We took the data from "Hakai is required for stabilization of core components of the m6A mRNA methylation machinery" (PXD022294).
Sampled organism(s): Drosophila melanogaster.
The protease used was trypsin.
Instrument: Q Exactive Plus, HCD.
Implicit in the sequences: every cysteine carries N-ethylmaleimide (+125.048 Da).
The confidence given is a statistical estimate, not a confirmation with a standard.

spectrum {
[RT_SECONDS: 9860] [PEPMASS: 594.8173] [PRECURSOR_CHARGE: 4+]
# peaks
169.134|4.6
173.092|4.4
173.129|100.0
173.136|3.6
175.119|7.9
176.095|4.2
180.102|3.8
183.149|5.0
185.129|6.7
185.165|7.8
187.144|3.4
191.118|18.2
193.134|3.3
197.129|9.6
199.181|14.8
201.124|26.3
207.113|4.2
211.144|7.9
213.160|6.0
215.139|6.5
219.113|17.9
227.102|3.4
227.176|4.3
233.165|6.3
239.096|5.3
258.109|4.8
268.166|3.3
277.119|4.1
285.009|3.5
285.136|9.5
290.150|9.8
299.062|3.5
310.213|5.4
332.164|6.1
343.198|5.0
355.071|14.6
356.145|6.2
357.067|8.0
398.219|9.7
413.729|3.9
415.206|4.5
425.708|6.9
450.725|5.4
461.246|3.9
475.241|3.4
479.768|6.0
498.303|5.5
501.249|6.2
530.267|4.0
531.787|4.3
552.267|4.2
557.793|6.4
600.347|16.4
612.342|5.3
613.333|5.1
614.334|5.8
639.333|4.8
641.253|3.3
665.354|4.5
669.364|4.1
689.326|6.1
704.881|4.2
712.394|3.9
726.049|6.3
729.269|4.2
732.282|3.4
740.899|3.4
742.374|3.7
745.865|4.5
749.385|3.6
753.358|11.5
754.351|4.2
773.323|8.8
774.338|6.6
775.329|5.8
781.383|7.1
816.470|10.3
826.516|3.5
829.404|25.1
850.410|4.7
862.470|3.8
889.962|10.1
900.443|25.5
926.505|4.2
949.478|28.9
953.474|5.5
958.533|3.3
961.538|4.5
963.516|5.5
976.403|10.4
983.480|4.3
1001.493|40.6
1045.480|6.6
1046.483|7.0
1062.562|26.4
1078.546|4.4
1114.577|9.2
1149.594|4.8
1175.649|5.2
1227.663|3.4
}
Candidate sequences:
1. SLIFHPEEPVLITASEDHTLK 99%
Modified residues: none
Molecular formula: C108H170N26O34
Monoisotopic mass: 2375.2373 Da
Error: +1.2 ppm
Matched intensity: 53%
Cleavages seen: 12 of 20
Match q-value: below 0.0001
Protein match: Connector of kinase to AP-1, isoform E (Cka, D3DML3)
Position in protein: 439-459
Organism: Drosophila melanogaster
Order not shown by the fragments: S1-L2, I3-F4, P6-E8, P9-V10, H18-K21
Assigned peaks:
169.134 → int(PV-CO)
173.092 → int(TA)
173.129 → a2
185.165 → int(VL-CO)
187.144 → int(IT-CO)
197.129 → int(PV)
199.181 → int(LI-CO)
201.124 → b2
213.160 → int(VL)
215.139 → int(IT)
227.102 → int(PE)
227.176 → int(LI)
285.136 → int(FH)
310.213 → int(PVL)
356.145 → int(PEE)
398.219 → int(IFH)
415.206 → y7^2+
450.725 → y8^2+
498.303 → y4
501.249 → y9^2+
552.267 → int(PEEPV)
557.793 → y10^2+
613.333 → y5
614.334 → y11^2+
639.333 → y17^3+
665.354 → int(PEEPVL)
712.394 → y13^2+
726.049 → y19^3+
742.374 → y6
829.404 → y7
889.962 → y16^2+
900.443 → y8
949.478 → y17-H2O^2+
953.474 → b8
983.480 → y9-H2O
1001.493 → y9
1114.577 → y10
1149.594 → b10
1227.663 → y11